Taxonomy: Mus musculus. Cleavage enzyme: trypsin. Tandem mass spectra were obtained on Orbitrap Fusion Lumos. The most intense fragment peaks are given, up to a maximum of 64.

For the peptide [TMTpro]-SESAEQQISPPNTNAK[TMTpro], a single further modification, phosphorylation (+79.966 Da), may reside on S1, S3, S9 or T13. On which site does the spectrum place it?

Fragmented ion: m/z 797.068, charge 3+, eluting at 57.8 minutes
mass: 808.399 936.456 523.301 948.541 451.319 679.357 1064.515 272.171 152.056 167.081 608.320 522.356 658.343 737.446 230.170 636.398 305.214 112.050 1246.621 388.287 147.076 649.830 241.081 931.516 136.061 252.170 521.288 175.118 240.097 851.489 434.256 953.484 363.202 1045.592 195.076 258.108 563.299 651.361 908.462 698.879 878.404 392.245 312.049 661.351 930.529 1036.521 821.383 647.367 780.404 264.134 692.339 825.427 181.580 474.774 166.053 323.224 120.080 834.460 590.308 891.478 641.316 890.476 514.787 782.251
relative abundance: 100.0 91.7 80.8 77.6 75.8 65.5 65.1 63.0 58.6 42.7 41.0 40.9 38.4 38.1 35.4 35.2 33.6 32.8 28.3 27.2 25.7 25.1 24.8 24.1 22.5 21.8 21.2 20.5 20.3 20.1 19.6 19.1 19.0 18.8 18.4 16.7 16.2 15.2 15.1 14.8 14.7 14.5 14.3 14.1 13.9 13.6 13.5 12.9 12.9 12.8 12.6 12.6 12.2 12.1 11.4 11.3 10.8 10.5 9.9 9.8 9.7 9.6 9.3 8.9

Judged by y7^2 at 523.301, y4 at 737.446 and y6 at 948.541, the fit is to S9 and not to T13. The ion evidence from b4 at 679.357, b5 at 808.399 and b6 at 936.456 matches a modified S9 and not a modification on S3. The evidence from b4 at 679.357, b5 at 808.399 and b6 at 936.456 fits S9 and not S1. The modification is on S9: [TMTpro]-SESAEQQIS[Phospho]PPNTNAK[TMTpro].

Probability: 0.99
Fragment ions:
451.319	y1
522.356	y2
636.398	y3
737.446	y4
851.489	y5
948.541	y6
474.774	y6^2
1045.592	y7
523.301	y7^2
392.245	b1
521.288	b2
608.320	b3
679.357	b4
808.399	b5
936.456	b6
1064.515	b7
834.460	y5-17
930.529	y6-18
931.516	y6-17
514.787	y7-17^2
590.308	b3-18
661.351	b4-18
1246.621	b9-98
651.361	a4
780.404	a5
908.462	a6
1036.521	a7
240.097	int(EQ-18)
258.108	int(EQ)
305.214	whole tag